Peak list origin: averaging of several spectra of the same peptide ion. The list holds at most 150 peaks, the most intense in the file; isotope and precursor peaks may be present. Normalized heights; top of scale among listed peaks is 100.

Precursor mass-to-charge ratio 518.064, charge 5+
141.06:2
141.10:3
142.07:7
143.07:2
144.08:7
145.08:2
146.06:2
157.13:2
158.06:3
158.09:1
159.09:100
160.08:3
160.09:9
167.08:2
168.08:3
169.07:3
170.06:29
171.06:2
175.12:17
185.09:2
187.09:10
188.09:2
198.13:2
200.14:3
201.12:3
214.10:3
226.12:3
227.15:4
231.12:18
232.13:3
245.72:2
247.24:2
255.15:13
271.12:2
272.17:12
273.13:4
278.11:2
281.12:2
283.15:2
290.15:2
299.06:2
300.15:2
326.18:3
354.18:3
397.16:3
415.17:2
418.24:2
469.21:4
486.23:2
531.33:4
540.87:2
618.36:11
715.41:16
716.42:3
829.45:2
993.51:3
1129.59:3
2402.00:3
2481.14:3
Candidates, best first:
* WLADIWWDDKKHYNPSLKDR	0.90
Mods: none
Calculated monoisotopic mass: 2585.2815 Da
Bonds covered: 8 of 19
Order not shown by the fragments: W1-D4, I5-Y13
Peak identities: y1 (175.12) | y2 (290.15) | y3 (418.24) | y4 (531.33) | y5 (618.36) | y6 (715.41) | y7 (829.45) | b4 (486.23) | y1-NH3 (158.09) | a2 (272.17) | internal PS-H2O (167.08) | internal PS (185.09) | internal SL (201.12) | internal YN (278.11) | internal LAD (300.15) | internal HYN (415.17) | Imm-W (159.09) | Imm-W isotope (160.09) | y6 isotope (716.42)

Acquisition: The method of fragmentation was HCD.